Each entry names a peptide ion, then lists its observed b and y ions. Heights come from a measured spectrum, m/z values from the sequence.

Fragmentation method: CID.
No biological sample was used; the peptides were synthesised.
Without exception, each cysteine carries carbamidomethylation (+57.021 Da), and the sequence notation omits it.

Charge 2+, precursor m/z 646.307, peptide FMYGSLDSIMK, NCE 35
> 278.153 ... 2 <y2>
> 279.116 ... 22 <b2>
> 397.210 ... 4 <y7^2+>
> 442.180 ... 7 <b3>
> 478.269 ... 5 <y4>
> 499.201 ... 3 <b4>
> 507.252 ... 19 <y9^2+>
> 586.233 ... 2 <b5>
> 593.296 ... 8 <y5>
> 699.317 ... 2 <b6>
> 706.380 ... 8 <y6>
> 793.412 ... 10 <y7>
> 814.344 ... 3 <b7>
> 850.434 ... 37 <y8>
> 1013.497 ... 100 <y9>
> 1014.460 ... 49 <b9>
> 1144.538 ... 3 <y10>
> 1145.501 ... 4 <b10>

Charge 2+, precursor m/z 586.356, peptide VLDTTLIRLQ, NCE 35
> 213.160 ... 10 <b2>
> 260.160 ... 15 <y2>
> 328.187 ... 9 <b3>
> 416.262 ... 86 <y3>
> 429.234 ... 13 <b4>
> 456.779 ... 6 <b8^2+>
> 480.280 ... 2 <y8^2+>
> 513.321 ... 12 <b9^2+>
> 529.346 ... 100 <y4>
> 530.282 ... 45 <b5>
> 536.822 ... 3 <y9^2+>
> 642.430 ... 54 <y5>
> 643.366 ... 67 <b6>
> 743.477 ... 27 <y6>
> 756.450 ... 41 <b7>
> 844.525 ... 18 <y7>
> 912.551 ... 38 <b8>
> 959.552 ... 51 <y8>
> 1025.635 ... 30 <b9>
> 1072.636 ... 1 <y9>

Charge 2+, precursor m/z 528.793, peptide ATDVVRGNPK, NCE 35
> 173.092 ... 3 <b2>
> 244.166 ... 27 <y2>
> 288.119 ... 11 <b3>
> 385.238 ... 77 <y7^2+>
> 387.187 ... 7 <b4>
> 407.214 ... 2 <b8^2+>
> 415.230 ... 11 <y4>
> 442.751 ... 33 <y8^2+>
> 455.741 ... 4 <b9^2+>
> 486.256 ... 4 <b5>
> 493.275 ... 26 <y9^2+>
> 571.331 ... 11 <y5>
> 642.357 ... 10 <b6>
> 670.399 ... 23 <y6>
> 699.378 ... 5 <b7>
> 769.468 ... 8 <y7>
> 813.421 ... 100 <b8>
> 884.495 ... 19 <y8>
> 910.474 ... 2 <b9>

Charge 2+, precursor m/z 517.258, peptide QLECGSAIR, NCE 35
> 175.119 ... 23 <y1>
> 242.150 ... 10 <b2>
> 288.203 ... 29 <y2>
> 332.166 ... 26 <y6^2+>
> 359.240 ... 45 <y3>
> 371.193 ... 22 <b3>
> 396.687 ... 28 <y7^2+>
> 446.272 ... 22 <y4>
> 453.229 ... 2 <y8^2+>
> 503.294 ... 100 <y5>
> 531.223 ... 2 <b4>
> 663.324 ... 75 <y6>
> 675.277 ... 2 <b6>
> 746.314 ... 1 <b7>
> 792.367 ... 48 <y7>
> 859.398 ... 4 <b8>
> 905.451 ... 2 <y8>

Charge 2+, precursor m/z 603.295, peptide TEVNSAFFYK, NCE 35
> 231.098 ... 37 <b2>
> 310.176 ... 10 <y2>
> 330.166 ... 11 <b3>
> 444.209 ... 6 <b4>
> 457.245 ... 13 <y3>
> 488.250 ... 7 <y8^2+>
> 531.241 ... 5 <b5>
> 552.772 ... 2 <y9^2+>
> 675.350 ... 14 <y5>
> 749.346 ... 4 <b7>
> 762.382 ... 22 <y6>
> 876.425 ... 55 <y7>
> 896.415 ... 4 <b8>
> 975.493 ... 100 <y8>
> 1059.478 ... 6 <b9>

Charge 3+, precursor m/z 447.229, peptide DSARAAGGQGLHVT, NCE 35
> 203.066 ... 13 <b2>
> 215.606 ... 1 <b4^2+>
> 219.134 ... 6 <y2>
> 251.124 ... 3 <b5^2+>
> 263.653 ... 15 <y5^2+>
> 274.103 ... 2 <b3>
> 286.643 ... 25 <b6^2+>
> 315.154 ... 7 <b7^2+>
> 327.682 ... 17 <y6^2+>
> 343.664 ... 24 <b8^2+>
> 356.193 ... 31 <y3>
> 384.704 ... 20 <y8^2+>
> 407.694 ... 78 <b9^2+>
> 420.222 ... 12 <y9^2+>
> 430.204 ... 21 <b4>
> 436.204 ... 30 <b10^2+>
> 455.741 ... 1 <y10^2+>
> 469.277 ... 16 <y4>
> 492.746 ... 21 <b11^2+>
> 501.242 ... 8 <b5>
> 526.298 ... 100 <y5>
> 533.791 ... 19 <y11^2+>
> 561.276 ... 39 <b12^2+>
> 569.310 ... 78 <y12^2+>
> 572.279 ... 28 <b6>
> 610.810 ... 27 <b13^2+>
> 612.826 ... 13 <y13^2+>
> 629.300 ... 12 <b7>
> 654.357 ... 9 <y6>
> 686.322 ... 14 <b8>
> 711.378 ... 6 <y7>
> 768.400 ... 20 <y8>
> 814.380 ... 3 <b9>
> 871.402 ... 2 <b10>